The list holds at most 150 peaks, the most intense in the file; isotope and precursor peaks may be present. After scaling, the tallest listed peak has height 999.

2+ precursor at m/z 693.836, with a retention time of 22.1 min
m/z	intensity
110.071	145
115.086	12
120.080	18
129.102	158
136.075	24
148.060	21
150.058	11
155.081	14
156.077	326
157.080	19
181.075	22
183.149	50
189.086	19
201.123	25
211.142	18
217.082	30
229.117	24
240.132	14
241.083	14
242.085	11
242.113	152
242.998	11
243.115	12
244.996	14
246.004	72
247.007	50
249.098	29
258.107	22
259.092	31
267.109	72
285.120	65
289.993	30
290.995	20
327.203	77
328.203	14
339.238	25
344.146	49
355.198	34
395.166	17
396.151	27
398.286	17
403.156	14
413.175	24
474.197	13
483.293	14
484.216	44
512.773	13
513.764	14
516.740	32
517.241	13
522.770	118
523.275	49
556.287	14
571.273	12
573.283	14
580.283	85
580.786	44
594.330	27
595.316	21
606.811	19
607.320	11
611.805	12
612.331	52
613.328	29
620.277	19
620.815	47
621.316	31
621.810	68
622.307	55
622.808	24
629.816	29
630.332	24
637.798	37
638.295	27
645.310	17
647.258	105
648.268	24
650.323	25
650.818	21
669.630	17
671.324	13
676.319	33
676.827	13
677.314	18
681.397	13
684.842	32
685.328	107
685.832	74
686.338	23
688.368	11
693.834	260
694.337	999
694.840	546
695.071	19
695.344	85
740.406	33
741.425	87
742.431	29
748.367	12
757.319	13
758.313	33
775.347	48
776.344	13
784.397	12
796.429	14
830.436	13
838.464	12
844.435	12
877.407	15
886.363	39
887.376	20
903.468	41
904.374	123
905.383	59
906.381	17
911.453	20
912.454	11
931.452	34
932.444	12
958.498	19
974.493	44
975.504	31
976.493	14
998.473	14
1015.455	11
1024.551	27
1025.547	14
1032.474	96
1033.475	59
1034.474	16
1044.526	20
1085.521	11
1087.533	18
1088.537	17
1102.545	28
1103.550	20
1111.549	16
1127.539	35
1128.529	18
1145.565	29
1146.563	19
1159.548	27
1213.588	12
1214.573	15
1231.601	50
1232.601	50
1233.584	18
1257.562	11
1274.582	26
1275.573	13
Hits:
1. SGPLKEQYAQEH (confidence 99%)
Calculated mass: 1385.6575 Da; Bond coverage: 10 of 11; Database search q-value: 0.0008; Protein: Phosphomevalonate kinase (PMVK, Q15126); Location: 44-55; Protein's organism: Homo sapiens
Marked peaks: 110.071 [imm(H)] | 136.075 [imm(Y)] | 155.081 [internal GP] | 156.077 [y1+] | 157.080 [y1+ iso1] | 183.149 [internal PL-CO] | 211.142 [internal PL] | 242.113 [b3+] | 243.115 [b3+ iso1] | 258.107 [internal EQ] | 267.109 [y2-H2O+] | 285.120 [y2+] | 327.203 [a4+] | 328.203 [a4+ iso1] | 339.238 [internal PLK] | 355.198 [b4+] | 395.166 [y3-H2O+] | 396.151 [y3-NH3+] | 413.175 [y3+] | 483.293 [b5+] | 484.216 [y4+] | 516.740 [y8++] | 517.241 [y8++ iso1] | 573.283 [y9++] | 594.330 [b6-H2O+] | 595.316 [b6-NH3+] | 612.331 [b6+] | 621.810 [y10++] | 622.307 [y10++ iso1] | 622.808 [y10++ iso2] | 650.323 [y11++] | 650.818 [y11++ iso1] | 685.328 [parent-NH3++] | 685.832 [parent-NH3++ iso1] | 686.338 [parent-NH3++ iso2] | 693.834 [parent++] | 757.319 [y6-H2O+] | 758.313 [y6-NH3+] | 775.347 [y6+] | 776.344 [y6+ iso1] | 886.363 [y7-H2O+] | 903.468 [b8+] | 904.374 [y7+] | 905.383 [y7+ iso1] | 906.381 [y7+ iso2] | 974.493 [b9+] | 975.504 [b9+ iso1] | 1015.455 [y8-NH3+] | 1032.474 [y8+] | 1033.475 [y8+ iso1] | 1034.474 [y8+ iso2] | 1085.521 [b10-NH3+] | 1102.545 [b10+] | 1103.550 [b10+ iso1] | 1127.539 [y9-H2O+] | 1145.565 [y9+] | 1146.563 [y9+ iso1] | 1213.588 [b11-H2O+] | 1214.573 [b11-NH3+] | 1231.601 [b11+] | 1232.601 [b11+ iso1]

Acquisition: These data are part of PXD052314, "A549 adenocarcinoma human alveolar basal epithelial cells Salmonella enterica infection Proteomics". The study covers Escherichia coli and Homo sapiens. Sample details: strain: A549; material: cells. Undigested sample; no protease applied. Instrument and fragmentation method: Orbitrap Exploris 480, HCD.